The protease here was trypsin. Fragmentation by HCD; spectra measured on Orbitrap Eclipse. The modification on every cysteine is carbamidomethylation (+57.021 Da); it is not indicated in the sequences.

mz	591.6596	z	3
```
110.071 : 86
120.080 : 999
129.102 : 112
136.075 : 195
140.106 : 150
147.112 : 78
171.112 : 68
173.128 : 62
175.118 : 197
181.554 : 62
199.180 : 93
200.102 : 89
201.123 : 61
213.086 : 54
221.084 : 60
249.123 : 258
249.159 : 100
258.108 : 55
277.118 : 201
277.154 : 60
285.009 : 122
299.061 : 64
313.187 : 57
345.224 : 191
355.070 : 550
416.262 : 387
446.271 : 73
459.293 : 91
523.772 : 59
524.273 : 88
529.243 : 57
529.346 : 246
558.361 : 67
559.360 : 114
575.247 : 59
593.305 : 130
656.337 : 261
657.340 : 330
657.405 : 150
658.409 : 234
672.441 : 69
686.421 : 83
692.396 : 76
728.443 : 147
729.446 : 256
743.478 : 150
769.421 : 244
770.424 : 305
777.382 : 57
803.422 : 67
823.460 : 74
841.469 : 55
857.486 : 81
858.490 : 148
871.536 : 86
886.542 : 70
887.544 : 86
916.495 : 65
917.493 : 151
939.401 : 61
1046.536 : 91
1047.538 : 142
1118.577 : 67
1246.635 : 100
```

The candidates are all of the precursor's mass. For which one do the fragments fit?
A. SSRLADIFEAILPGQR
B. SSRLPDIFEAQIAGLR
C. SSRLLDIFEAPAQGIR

Select B (SSRLPDIFEAQIAGLR).

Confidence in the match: high
Fragment assignments:
- F immonium, 120.080
- y1, 175.118
- AQI internal, 313.187
- y3, 345.224
- y4, 416.262
- y5, 529.346
- b6, 656.337
- y6, 657.405
- y7, 728.443
- b7, 769.421
- y8, 857.486
- b8, 916.495